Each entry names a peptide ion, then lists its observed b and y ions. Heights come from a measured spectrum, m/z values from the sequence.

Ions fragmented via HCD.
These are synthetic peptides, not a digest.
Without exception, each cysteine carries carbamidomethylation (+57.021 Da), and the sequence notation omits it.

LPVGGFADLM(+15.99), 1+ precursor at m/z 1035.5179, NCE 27
166.05:0.09 [y1], 211.14:0.08 [b2], 279.14:0.11 [y2],
310.21:0.05 [b3], 367.23:0.05 [b4], 394.16:0.07 [y3],
424.26:0.08 [b5], 465.20:0.06 [y4], 571.32:0.31 [b6],
612.27:0.07 [y5], 642.36:0.33 [b7], 669.29:0.09 [y6],
726.31:0.32 [y7], 757.39:1.00 [b8], 825.38:0.07 [y8],
870.47:0.54 [b9], 922.43:0.33 [y9]

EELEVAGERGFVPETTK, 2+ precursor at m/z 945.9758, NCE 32
147.11:0.13 [y1], 248.16:0.29 [y2], 259.09:0.23 [b2],
349.21:0.35 [y3], 372.18:0.10 [b3], 501.22:0.13 [b4],
575.30:1.00 [y5], 646.34:0.03 [y12^2+], 674.37:0.06 [y6],
695.87:0.06 [y13^2+], 816.93:0.10 [y15^2+], 1034.56:0.03 [y9],
1217.58:0.10 [b11], 1220.63:0.10 [y11], 1291.66:0.13 [y12],
1316.65:0.52 [b12], 1390.73:0.06 [y13]

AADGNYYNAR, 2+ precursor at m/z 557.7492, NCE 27
143.08:0.48 [b2], 175.12:0.07 [y1], 246.16:0.11 [y2],
258.11:0.19 [b3], 315.13:0.06 [b4], 343.67:0.02 [y5^2+],
360.20:0.35 [y3], 400.69:0.03 [y6^2+], 429.17:0.07 [b5],
486.71:0.07 [y8^2+], 522.23:0.06 [y9^2+], 523.26:1.00 [y4],
592.24:0.07 [b6], 686.33:0.75 [y5], 800.37:0.26 [y6],
857.39:0.50 [y7], 972.42:0.83 [y8], 1043.45:0.04 [y9]

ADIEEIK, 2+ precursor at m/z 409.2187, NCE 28
147.11:0.17 [y1], 187.07:0.37 [b2], 260.20:0.33 [y2],
300.16:0.03 [b3], 316.19:0.15 [y5^2+], 389.24:0.15 [y3],
429.20:0.02 [b4], 518.28:0.66 [y4], 558.24:0.02 [b5],
631.37:1.00 [y5], 746.39:0.62 [y6]

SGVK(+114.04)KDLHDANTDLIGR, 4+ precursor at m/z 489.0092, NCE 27
145.06:0.01 [b2], 173.12:0.06 [y3^2+], 175.12:0.08 [y1],
229.66:0.06 [y4^2+], 232.14:0.70 [y2], 244.13:0.02 [b3],
345.22:0.98 [y3], 427.22:0.05 [b11^3+], 458.31:0.63 [y4],
460.90:0.03 [b12^3+], 486.27:0.06 [b4], 490.27:0.04 [b8^2+],
499.24:0.05 [b13^3+], 547.78:0.06 [b9^2+], 573.34:0.16 [y5],
583.30:0.15 [b10^2+], 640.32:0.51 [b11^2+], 690.85:0.22 [b12^2+],
729.39:0.05 [b6], 748.36:1.00 [b13^2+], 804.90:0.17 [b14^2+],
842.47:0.02 [b7], 979.53:0.02 [b8], 1094.56:0.02 [b9]

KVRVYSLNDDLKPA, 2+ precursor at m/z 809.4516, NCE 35
187.11:0.98 [y2], 315.20:0.11 [y3], 384.27:0.08 [b3],
423.76:0.03 [b7^2+], 480.78:0.05 [b8^2+], 483.34:0.03 [b4],
538.30:0.09 [b9^2+], 595.81:0.31 [b10^2+], 646.40:0.08 [b5],
652.35:0.03 [b11^2+], 716.40:0.06 [b12^2+], 733.44:0.05 [b6],
764.93:0.06 [b13^2+], 846.52:0.08 [b7], 960.56:0.06 [b8],
1075.59:0.20 [b9], 1190.62:1.00 [b10], 1303.70:0.17 [b11],
1431.80:0.09 [b12]

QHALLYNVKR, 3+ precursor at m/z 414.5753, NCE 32
175.12:0.54 [y1], 201.64:0.06 [y3^2+], 258.67:0.09 [y4^2+],
266.12:0.08 [b2], 303.21:0.40 [y2], 337.16:0.09 [b3],
340.20:0.18 [y5^2+], 396.74:0.16 [y6^2+], 402.28:0.49 [y3],
450.25:0.10 [b4], 453.28:0.08 [y7^2+], 488.80:0.08 [y8^2+],
516.33:1.00 [y4], 557.33:0.01 [y9^2+], 563.33:0.08 [b5],
679.39:0.72 [y5], 726.39:0.02 [b6], 792.47:0.32 [y6],
905.56:0.03 [y7], 976.59:0.02 [y8]

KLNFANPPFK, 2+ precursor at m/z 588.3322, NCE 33
147.11:0.09 [y1], 242.19:0.06 [b2], 294.18:0.06 [y2],
344.69:0.02 [b6^2+], 356.23:0.03 [b3], 391.23:0.14 [y3],
393.22:0.02 [b7^2+], 488.29:1.00 [y4], 503.30:0.02 [b4],
574.33:0.04 [b5], 602.33:0.12 [y5], 673.37:0.14 [y6],
688.38:0.23 [b6], 785.43:0.04 [b7], 820.44:0.15 [y7],
882.48:0.01 [b8], 934.48:0.43 [y8], 1029.55:0.04 [b9],
1047.56:0.19 [y9]

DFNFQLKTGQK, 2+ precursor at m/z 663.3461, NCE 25
147.11:0.14 [y1], 263.10:0.52 [b2], 275.17:0.05 [y2],
332.19:0.22 [y3], 433.24:0.48 [y4], 475.28:0.03 [y8^2+],
532.30:1.00 [y9^2+], 605.83:0.17 [y10^2+], 893.45:0.16 [b7],
994.50:0.05 [b8], 1051.52:0.03 [b9], 1063.59:0.41 [y9],
1179.58:0.08 [b10]

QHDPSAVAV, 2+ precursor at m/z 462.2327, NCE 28
118.09:0.45 [y1], 189.12:0.93 [y2], 266.12:0.09 [b2],
288.19:0.02 [y3], 318.64:0.07 [b6^2+], 368.17:0.15 [b7^2+],
381.15:0.22 [b3], 403.69:0.03 [b8^2+], 565.24:0.05 [b5],
636.27:1.00 [b6], 735.34:0.89 [b7], 806.38:0.25 [b8]

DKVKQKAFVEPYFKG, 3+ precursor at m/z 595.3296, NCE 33
204.13:1.00 [y2], 244.13:0.61 [b2], 306.16:0.27 [y5^2+],
343.20:0.47 [b3], 351.20:0.52 [y3], 364.23:0.15 [b6^2+],
399.75:0.25 [b7^2+], 471.29:0.06 [b4], 473.28:0.33 [b8^2+],
493.75:0.02 [y8^2+], 514.27:0.13 [y4], 522.81:0.26 [b9^2+],
587.33:0.43 [b10^2+], 593.32:0.05 [y10^2+], 599.35:0.11 [b5],
611.32:0.96 [y5], 635.86:0.23 [b11^2+], 657.35:0.02 [y11^2+],
717.39:0.27 [b12^2+], 721.40:0.17 [y12^2+], 727.45:0.07 [b6],
740.36:0.20 [y6], 770.93:0.19 [y13^2+], 790.93:0.18 [b13^2+],
798.48:0.08 [b7], 839.43:0.16 [y7], 945.55:0.07 [b8],
986.50:0.16 [y8], 1044.62:0.05 [b9], 1057.54:0.09 [y9],
1173.66:0.09 [b10], 1185.63:0.03 [y10]

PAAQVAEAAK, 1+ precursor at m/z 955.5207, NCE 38
147.11:0.07 [y1], 169.10:0.40 [b2], 218.15:0.09 [y2],
240.13:0.56 [b3], 289.19:0.12 [y3], 368.19:1.00 [b4],
418.23:0.08 [y4], 467.26:0.27 [b5], 489.27:0.15 [y5],
538.30:0.13 [b6], 588.34:0.06 [y6], 667.34:0.07 [b7],
716.39:0.01 [y7], 738.38:0.03 [b8], 787.43:0.02 [y8]

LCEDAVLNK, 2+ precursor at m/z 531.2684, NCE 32
147.11:0.57 [y1], 261.16:0.66 [y2], 274.12:0.59 [b2],
374.24:0.66 [y3], 403.16:0.05 [b3], 473.31:0.21 [y4],
474.73:0.40 [y8^2+], 518.19:0.03 [b4], 544.35:0.32 [y5],
589.23:0.06 [b5], 659.37:0.45 [y6], 688.30:0.09 [b6],
788.41:1.00 [y7], 915.42:0.02 [b8], 948.45:0.61 [y8]